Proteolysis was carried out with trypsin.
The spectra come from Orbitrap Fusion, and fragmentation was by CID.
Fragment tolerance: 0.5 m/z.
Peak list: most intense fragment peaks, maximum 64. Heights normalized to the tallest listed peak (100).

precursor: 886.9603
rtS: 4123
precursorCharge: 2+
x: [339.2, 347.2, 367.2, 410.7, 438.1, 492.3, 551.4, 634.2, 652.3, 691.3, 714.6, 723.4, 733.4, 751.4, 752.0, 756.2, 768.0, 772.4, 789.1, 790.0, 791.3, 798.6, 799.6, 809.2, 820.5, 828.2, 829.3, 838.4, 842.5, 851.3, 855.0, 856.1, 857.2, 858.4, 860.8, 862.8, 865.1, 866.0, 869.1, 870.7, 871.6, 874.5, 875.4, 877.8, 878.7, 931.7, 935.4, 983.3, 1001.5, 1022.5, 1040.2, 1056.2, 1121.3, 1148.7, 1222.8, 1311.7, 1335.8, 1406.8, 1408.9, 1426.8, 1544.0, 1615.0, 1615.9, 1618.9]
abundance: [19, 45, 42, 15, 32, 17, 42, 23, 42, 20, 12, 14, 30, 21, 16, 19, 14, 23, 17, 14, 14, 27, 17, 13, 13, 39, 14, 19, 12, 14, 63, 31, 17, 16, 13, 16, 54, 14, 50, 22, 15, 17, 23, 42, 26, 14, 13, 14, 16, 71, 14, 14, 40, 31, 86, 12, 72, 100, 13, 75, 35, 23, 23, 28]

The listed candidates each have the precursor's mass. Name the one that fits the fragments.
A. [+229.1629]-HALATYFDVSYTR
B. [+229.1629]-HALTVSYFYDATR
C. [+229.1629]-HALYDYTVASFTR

It's B: [+229.1629]-HALTVSYFYDATR. b and y ions matched in the spectrum: 9 for A, 19 for B and 9 for C.

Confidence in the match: confident, 99%
Labelled peaks:
* 339.2 = a1
* 347.2 = y3
* 367.2 = b1
* 438.1 = b2
* 551.4 = b3
* 634.2 = b4-H2O
* 652.3 = b4
* 723.4 = a5
* 733.4 = b5-H2O
* 751.4 = b5
* 772.4 = y6
* 820.5 = b6-H2O
* 838.4 = b6
* 877.8 = precursor-H2O++
* 935.4 = y7
* 1001.5 = b7
* 1022.5 = y8
* 1121.3 = y9
* 1148.7 = b8
* 1222.8 = y10
* 1311.7 = b9
* 1335.8 = y11
* 1406.8 = y12
* 1426.8 = b10